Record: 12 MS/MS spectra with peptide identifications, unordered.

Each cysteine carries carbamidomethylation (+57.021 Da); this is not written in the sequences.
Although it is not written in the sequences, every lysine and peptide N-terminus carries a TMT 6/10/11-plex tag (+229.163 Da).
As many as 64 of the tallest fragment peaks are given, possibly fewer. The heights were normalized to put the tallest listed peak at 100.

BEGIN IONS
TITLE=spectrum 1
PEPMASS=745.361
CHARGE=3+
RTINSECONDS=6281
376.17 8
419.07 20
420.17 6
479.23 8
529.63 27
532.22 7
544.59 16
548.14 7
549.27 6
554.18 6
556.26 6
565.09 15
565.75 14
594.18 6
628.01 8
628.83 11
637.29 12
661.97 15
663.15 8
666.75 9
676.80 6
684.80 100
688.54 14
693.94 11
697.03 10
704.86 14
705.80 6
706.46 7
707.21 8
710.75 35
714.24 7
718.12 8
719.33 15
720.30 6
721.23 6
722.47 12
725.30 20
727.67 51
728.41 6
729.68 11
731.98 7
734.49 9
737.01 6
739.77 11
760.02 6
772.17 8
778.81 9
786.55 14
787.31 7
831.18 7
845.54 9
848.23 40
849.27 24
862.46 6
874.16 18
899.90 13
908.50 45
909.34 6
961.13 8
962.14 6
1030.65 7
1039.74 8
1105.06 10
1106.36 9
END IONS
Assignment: NGLGGEDDAAGSLWNEPFR
Estimated confidence: fairly confident
PTMs: only the fixed ones | Bonds covered: 7 of 18 | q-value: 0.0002 | Organism: Mus musculus | Order taken from the database: N1-A9, G11-S12, P17-R19
Matched peaks: {"y3+": 419.07, "y3+ isotope": 420.17, "b9++": 529.63, "y4+": 548.14, "b4-NH3+": 554.18, "b10-H2O++": 556.26, "b10++": 565.09, "b12++": 637.29, "y5+": 661.97, "y5+ isotope": 663.15, "b13-H2O++": 684.80, "b13++": 693.94, "y6-NH3+": 831.18, "y6+": 848.23, "y6+ isotope": 849.27, "b16++": 908.50}

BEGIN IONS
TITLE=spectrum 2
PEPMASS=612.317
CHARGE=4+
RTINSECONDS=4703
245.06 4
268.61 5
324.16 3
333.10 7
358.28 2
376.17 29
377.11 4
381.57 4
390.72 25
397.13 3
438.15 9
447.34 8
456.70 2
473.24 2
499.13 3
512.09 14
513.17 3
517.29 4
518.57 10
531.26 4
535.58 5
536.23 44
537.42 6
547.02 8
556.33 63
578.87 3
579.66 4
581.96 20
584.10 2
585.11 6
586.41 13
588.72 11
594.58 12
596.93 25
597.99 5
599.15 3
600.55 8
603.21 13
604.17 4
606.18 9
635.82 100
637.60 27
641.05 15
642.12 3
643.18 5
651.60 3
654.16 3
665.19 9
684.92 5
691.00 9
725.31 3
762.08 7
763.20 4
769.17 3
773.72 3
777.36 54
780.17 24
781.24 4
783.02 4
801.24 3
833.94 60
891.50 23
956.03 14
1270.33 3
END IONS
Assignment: YQGHVEDLVPWIDECK
Estimated confidence: confident
PTMs: only the fixed ones | Bonds covered: 7 of 15 | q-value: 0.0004 | Organism: Mus musculus | Order taken from the database: Y1-L8, P10-W11
Matched peaks: {"y2++": 268.61, "y3++": 333.10, "y1+": 376.17, "y1+ isotope": 377.11, "y4++": 390.72, "y2+": 536.23, "y2+ isotope": 537.42, "b8++": 586.41, "y7++": 588.72, "b9++": 635.82, "y3+": 665.19, "b11++": 777.36, "y4+": 780.17, "y4+ isotope": 781.24, "b12++": 833.94, "b13++": 891.50, "b14++": 956.03}

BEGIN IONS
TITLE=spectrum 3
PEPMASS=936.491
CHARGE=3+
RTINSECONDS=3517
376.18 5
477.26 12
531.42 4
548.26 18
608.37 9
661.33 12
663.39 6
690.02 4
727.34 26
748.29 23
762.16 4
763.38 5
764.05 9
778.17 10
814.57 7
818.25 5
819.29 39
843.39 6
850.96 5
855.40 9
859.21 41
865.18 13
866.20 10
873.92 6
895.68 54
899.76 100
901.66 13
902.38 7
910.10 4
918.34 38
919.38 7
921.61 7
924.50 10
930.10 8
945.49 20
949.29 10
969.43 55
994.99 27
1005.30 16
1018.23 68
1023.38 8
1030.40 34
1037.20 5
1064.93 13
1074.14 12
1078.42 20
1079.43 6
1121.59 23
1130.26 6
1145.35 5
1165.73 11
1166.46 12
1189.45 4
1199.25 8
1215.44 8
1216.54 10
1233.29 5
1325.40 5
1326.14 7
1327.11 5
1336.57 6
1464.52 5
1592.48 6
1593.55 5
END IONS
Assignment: LGCTTGVSPSFQQHCVASLATK
Estimated confidence: confident
PTMs: only the fixed ones | Bonds covered: 13 of 21 | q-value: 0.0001 | Organism: Mus musculus | Order taken from the database: L1-T5, G6-V7, P9-S10, C15-A17
Matched peaks: {"y1+": 376.18, "y2+": 477.26, "y3+": 548.26, "y9++": 608.37, "y4+": 661.33, "y11-H2O++": 727.34, "y5+": 748.29, "b5+": 762.16, "b6+ or y6+": 819.29, "b14++": 865.18, "y14++": 901.66, "b7+": 918.34, "b7+ isotope": 919.38, "y15++ or b15++": 945.49, "y16++ or b16++": 994.99, "b8+": 1005.30, "y17++": 1023.38, "b17++": 1030.40, "b18-H2O++ or y18-H2O++": 1064.93, "y18++ or b18++": 1074.14, "y8+": 1078.42, "y8+ isotope": 1079.43, "b19-H2O++": 1121.59, "b20++": 1166.46, "b10+": 1189.45, "y9+": 1215.44, "b21++": 1216.54, "b11+": 1336.57, "b12+": 1464.52}

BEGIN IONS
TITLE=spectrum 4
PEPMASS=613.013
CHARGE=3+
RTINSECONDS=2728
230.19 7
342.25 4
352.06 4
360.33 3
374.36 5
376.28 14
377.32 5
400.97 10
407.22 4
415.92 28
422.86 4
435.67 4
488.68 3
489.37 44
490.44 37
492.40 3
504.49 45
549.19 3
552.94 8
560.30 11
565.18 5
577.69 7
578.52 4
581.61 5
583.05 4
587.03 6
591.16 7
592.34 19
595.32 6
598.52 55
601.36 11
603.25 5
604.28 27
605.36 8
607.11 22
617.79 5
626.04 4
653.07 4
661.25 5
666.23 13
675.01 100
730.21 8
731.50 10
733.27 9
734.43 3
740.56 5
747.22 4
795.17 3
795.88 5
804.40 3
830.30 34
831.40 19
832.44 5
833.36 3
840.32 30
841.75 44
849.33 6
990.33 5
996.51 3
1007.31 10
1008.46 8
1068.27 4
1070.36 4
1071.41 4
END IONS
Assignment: RYPTPYPEDLK
Estimated confidence: confident
PTMs: only the fixed ones | Bonds covered: 8 of 10 | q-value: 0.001 | Organism: Mus musculus | Order taken from the database: R1-Y2, P3-T4
Matched peaks: {"y1+": 376.28, "y1+ isotope": 377.32, "y5++": 415.92, "b5++": 422.86, "y2+": 489.37, "b6++": 504.49, "b2+": 549.19, "b7++": 552.94, "y3+": 604.28, "y3+ isotope": 605.36, "precursor-H2O+++": 607.11, "b9-NH3++ or b9-H2O++": 666.23, "b9++": 675.01, "b4-NH3+": 730.21, "b10++": 731.50, "y4+": 733.27, "y4+ isotope": 734.43, "b4+": 747.22, "y5+": 830.30, "y5+ isotope": 831.40, "b6+": 1007.31, "b6+ isotope": 1008.46}

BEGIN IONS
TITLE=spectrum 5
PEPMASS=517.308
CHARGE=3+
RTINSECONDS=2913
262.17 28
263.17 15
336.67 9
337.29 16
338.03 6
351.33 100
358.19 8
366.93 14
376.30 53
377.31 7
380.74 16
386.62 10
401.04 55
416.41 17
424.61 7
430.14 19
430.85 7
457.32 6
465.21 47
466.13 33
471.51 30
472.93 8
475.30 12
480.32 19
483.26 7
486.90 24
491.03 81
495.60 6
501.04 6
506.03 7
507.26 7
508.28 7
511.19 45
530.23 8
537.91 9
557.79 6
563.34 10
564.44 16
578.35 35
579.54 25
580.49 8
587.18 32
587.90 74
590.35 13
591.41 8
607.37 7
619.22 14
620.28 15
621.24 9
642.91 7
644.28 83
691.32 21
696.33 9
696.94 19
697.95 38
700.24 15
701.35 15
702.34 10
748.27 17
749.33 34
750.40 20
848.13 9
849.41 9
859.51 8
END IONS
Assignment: RNPYVLSDK
Estimated confidence: confident
PTMs: only the fixed ones | Bonds covered: 5 of 8 | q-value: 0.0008 | Organism: Mus musculus | Order taken from the database: R1-Y4
Matched peaks: {"a1+ or y1-H2O+": 358.19, "y1+": 376.30, "y1+ isotope": 377.31, "b4++": 380.74, "b5++": 430.14, "b2-NH3+": 483.26, "b6++": 486.90, "y2+": 491.03, "precursor-H2O+++": 511.19, "b7++": 530.23, "y3+": 578.35, "b8++": 587.90, "y4+": 691.32, "b5+": 859.51}

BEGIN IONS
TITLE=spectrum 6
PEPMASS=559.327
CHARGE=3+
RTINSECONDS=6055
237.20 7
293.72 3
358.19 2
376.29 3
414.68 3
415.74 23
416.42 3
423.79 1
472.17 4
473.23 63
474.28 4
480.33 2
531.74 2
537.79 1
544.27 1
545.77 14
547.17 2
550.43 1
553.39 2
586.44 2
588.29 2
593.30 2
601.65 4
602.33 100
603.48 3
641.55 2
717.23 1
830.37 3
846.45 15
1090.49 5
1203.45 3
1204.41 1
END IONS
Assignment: GDLTTEPFLPK
Estimated confidence: confident
PTMs: only the fixed ones | Bonds covered: 5 of 10 | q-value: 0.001 | Organism: Mus musculus | Order taken from the database: G1-E6
Matched peaks: {"y2++": 237.20, "y3++": 293.72, "y1-H2O+": 358.19, "y1+": 376.29, "b6-H2O++": 414.68, "y5++": 415.74, "b7++": 472.17, "y2+": 473.23, "y2+ isotope": 474.28, "b8++": 545.77, "b9++": 602.33, "y5+": 830.37, "b6+": 846.45, "b8+": 1090.49, "b9+": 1203.45, "b9+ isotope": 1204.41}

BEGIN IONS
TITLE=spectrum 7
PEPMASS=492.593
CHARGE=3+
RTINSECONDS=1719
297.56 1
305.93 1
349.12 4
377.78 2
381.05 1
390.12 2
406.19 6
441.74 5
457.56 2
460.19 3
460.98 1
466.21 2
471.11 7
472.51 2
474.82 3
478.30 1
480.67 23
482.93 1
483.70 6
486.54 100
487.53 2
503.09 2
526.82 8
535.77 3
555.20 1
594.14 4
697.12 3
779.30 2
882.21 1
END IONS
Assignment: LQPEGQTSGSSR
Estimated confidence: fairly confident
PTMs: only the fixed ones | Bonds covered: 5 of 11 | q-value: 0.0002 | Organism: Mus musculus | Order taken from the database: L1-Q2, P3-E4, G5-Q6, T7-S8, S10-R12
Matched peaks: {"y3+": 349.12, "y8++": 390.12, "y4+": 406.19, "b6++": 441.74, "b2+": 471.11, "precursor-H2O+++": 486.54, "b8-H2O++": 526.82, "b8++": 535.77, "y6+": 594.14, "y8+": 779.30}

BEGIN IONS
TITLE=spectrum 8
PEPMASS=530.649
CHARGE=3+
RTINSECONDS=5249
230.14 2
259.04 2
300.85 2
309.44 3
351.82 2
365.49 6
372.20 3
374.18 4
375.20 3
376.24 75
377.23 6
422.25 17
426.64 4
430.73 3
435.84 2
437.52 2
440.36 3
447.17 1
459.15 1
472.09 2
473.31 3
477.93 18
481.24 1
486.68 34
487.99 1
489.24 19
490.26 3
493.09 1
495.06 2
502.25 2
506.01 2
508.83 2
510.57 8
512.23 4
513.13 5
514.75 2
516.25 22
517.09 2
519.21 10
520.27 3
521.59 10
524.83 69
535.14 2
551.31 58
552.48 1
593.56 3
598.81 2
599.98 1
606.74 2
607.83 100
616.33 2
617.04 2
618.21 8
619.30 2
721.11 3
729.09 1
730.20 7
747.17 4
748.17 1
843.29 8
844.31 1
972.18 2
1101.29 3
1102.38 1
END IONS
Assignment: VQCILEELK
Estimated confidence: confident
PTMs: only the fixed ones | Bonds covered: 6 of 8 | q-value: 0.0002 | Organism: Mus musculus | Order taken from the database: V1-C3
Matched peaks: {"y4++": 374.18, "y1+": 376.24, "y1+ isotope": 377.23, "b5++": 422.25, "y5++": 430.73, "y2-NH3+": 472.09, "b6++": 486.68, "y2+": 489.24, "y2+ isotope": 490.26, "precursor-H2O+++": 524.83, "b7++": 551.31, "b8++": 607.83, "b3+": 617.04, "y3+": 618.21, "y3+ isotope": 619.30, "b4+": 730.20, "y4+": 747.17, "y4+ isotope": 748.17, "b5+": 843.29, "b5+ isotope": 844.31, "b7+": 1101.29, "b7+ isotope": 1102.38}

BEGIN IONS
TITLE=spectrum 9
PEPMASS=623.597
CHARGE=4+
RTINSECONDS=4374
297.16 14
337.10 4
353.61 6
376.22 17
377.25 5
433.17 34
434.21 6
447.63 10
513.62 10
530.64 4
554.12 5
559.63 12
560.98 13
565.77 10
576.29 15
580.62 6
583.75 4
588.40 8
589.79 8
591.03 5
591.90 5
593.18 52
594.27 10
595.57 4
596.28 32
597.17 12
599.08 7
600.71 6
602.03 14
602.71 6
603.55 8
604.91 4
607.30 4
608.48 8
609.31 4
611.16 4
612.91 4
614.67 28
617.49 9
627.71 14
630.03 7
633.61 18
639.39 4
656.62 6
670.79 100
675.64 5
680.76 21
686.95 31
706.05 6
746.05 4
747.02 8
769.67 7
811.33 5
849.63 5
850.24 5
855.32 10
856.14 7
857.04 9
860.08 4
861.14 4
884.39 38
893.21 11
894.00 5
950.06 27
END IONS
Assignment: SKPAADVNVPTCSLCGK
Estimated confidence: confident
PTMs: only the fixed ones | Bonds covered: 5 of 16 | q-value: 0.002 | Organism: Mus musculus | Order taken from the database: S1-V9, P10-S13
Matched peaks: {"y3++": 297.16, "y1+": 376.22, "y1+ isotope": 377.25, "y2+": 433.17, "y2+ isotope": 434.21, "y8++ or y3-NH3+": 576.29, "y3+": 593.18, "y3+ isotope": 594.27, "b9++": 670.79, "b13-H2O++": 884.39, "b13++": 893.21, "b14++": 950.06}

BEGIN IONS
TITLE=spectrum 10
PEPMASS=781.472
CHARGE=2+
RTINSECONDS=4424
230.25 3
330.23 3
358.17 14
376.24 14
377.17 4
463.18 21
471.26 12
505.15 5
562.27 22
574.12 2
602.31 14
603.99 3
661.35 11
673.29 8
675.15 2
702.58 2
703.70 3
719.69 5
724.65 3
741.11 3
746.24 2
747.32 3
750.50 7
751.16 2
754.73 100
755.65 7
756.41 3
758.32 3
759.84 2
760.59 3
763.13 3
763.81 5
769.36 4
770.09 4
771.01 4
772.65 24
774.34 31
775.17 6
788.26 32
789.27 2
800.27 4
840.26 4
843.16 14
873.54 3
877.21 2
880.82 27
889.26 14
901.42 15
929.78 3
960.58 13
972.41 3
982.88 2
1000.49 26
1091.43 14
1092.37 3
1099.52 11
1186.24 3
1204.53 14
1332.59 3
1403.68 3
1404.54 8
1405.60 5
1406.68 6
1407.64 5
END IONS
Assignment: QLMADLVVSK
Estimated confidence: confident
PTMs: only the fixed ones | Bonds covered: 9 of 9 | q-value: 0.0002 | Organism: Mus musculus | Order taken from the database: none
Matched peaks: {"a1+": 330.23, "b1+": 358.17, "y1+": 376.24, "y1+ isotope": 377.17, "y2+": 463.18, "b2+": 471.26, "y3+": 562.27, "b3+": 602.31, "y4+": 661.35, "b4+": 673.29, "precursor-H2O++": 772.65, "y5+": 774.34, "y5+ isotope": 775.17, "b5+": 788.26, "b5+ isotope": 789.27, "y6+": 889.26, "b6+": 901.42, "y7+": 960.58, "b7+": 1000.49, "y8+": 1091.43, "y8+ isotope": 1092.37, "b8+": 1099.52, "y9+": 1204.53}

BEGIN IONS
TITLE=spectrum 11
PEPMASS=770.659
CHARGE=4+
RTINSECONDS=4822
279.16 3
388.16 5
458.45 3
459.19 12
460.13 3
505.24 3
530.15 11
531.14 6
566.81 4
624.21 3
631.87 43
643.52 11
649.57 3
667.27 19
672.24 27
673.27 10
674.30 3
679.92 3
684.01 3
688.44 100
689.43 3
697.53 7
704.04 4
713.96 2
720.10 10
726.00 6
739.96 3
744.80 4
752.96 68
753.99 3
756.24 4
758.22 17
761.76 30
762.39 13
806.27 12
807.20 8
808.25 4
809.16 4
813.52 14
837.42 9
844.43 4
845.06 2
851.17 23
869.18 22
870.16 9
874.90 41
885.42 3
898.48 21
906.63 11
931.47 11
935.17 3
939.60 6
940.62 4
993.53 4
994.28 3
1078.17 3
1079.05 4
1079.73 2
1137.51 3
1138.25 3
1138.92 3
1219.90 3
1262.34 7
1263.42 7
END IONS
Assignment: RFPSPTPTNNFALDGTAGTVYLAAVNR
Estimated confidence: fairly confident
PTMs: only the fixed ones | Bonds covered: 7 of 26 | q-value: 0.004 | Organism: Mus musculus | Order taken from the database: R1-F11, A12-L13, D14-V20, V25-R27
Matched peaks: {"y3+": 388.16, "y4+": 459.19, "y4+ isotope": 460.13, "a2+": 505.24, "y5+": 530.15, "y6+": 643.52, "b11++": 744.80, "y7+": 806.27, "b13++": 837.42, "b6-NH3+": 898.48, "b20++": 1137.51}

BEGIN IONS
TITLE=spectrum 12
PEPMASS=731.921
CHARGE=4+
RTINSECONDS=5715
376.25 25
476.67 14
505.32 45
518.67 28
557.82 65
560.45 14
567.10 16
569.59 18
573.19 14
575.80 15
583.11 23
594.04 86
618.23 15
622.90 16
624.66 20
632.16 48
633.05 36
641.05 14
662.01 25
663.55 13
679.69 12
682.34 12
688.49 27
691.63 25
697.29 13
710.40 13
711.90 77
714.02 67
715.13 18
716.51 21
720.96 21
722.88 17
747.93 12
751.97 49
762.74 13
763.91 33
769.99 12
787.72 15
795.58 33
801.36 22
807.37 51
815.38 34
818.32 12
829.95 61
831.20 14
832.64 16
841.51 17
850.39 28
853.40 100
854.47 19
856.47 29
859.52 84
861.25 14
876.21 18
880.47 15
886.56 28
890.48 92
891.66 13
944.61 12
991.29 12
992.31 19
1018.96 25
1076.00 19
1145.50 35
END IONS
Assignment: SFAMSAVITEGVKPTLSELEK
Estimated confidence: fairly confident
PTMs: only the fixed ones | Bonds covered: 7 of 20 | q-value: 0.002 | Organism: Mus musculus | Order taken from the database: S1-E10, P14-E18
Matched peaks: {"y1+": 376.25, "y2+": 505.32, "y3+": 618.23, "b12++": 711.90, "y9++": 751.97, "y10++": 801.36, "y11++": 829.95, "b13++": 890.48, "y8+": 1145.50}

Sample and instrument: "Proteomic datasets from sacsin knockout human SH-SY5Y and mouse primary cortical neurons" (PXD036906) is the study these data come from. Derived from Mus musculus. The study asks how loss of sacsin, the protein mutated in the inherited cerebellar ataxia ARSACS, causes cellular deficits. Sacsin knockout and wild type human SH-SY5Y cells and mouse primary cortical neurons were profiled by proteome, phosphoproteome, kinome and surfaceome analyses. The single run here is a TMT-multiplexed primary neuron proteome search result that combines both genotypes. Proteolysis was carried out with trypsin. The experiment used CID for fragmentation. Fragment masses are of low resolution, good to about 0.5 m/z.